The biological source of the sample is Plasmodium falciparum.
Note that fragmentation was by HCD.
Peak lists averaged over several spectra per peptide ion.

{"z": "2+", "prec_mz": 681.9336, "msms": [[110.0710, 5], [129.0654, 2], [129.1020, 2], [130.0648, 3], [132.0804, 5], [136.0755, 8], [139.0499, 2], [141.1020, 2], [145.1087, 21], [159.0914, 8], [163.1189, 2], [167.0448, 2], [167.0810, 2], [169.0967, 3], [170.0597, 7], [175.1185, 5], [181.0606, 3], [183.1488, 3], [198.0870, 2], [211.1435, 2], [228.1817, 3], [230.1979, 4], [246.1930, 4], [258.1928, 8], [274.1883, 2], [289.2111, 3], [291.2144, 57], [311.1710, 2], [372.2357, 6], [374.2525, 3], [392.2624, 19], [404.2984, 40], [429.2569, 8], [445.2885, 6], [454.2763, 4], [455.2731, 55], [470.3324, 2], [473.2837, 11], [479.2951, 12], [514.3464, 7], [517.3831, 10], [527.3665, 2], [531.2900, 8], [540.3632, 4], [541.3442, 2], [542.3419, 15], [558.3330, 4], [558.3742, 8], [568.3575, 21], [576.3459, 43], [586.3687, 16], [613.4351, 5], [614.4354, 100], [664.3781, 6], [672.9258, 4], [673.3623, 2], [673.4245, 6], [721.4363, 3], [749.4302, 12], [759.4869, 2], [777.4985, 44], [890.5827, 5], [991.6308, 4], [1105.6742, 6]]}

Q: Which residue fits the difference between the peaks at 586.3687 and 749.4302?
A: Observed 163.0615, residue mass 163.0633, matched to tyrosine (Y).

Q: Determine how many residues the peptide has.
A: Residue count: 9.

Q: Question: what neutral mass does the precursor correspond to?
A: 1361.853 Da, where the mass equals 2 times (m/z − 1.00728).

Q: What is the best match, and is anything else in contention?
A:
#1 [iTRAQ4plex]-INTIYPLLK[iTRAQ4plex], 99%

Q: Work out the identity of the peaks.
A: {"291.2144": "y1", "404.2984": "y2", "517.3831": "y3", "614.4354": "y4", "777.4985": "y5", "890.5827": "y6", "991.6308": "y7", "1105.6742": "y8", "258.1928": "b1", "372.2357": "b2", "473.2837": "b3", "586.3687": "b4", "749.4302": "b5", "274.1883": "y1-17", "455.2731": "b3-18", "568.3575": "b4-18", "230.1979": "a1", "445.2885": "a3", "558.3742": "a4", "721.4363": "a5", "672.9258": "prec-18^2", "673.4245": "prec-17^2", "183.1488": "PL-28 internal", "211.1435": "PL internal", "136.0755": "imm. Y", "145.1087": "whole tag"}

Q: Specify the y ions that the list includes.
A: y1, y2, y3, y4, y5, y6, y7 and y8.

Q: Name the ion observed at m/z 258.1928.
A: The peak at m/z 258.1928 comes from b1, that is, the first residue (I), charge 1+.

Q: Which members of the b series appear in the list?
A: b1, b2, b3, b4 and b5.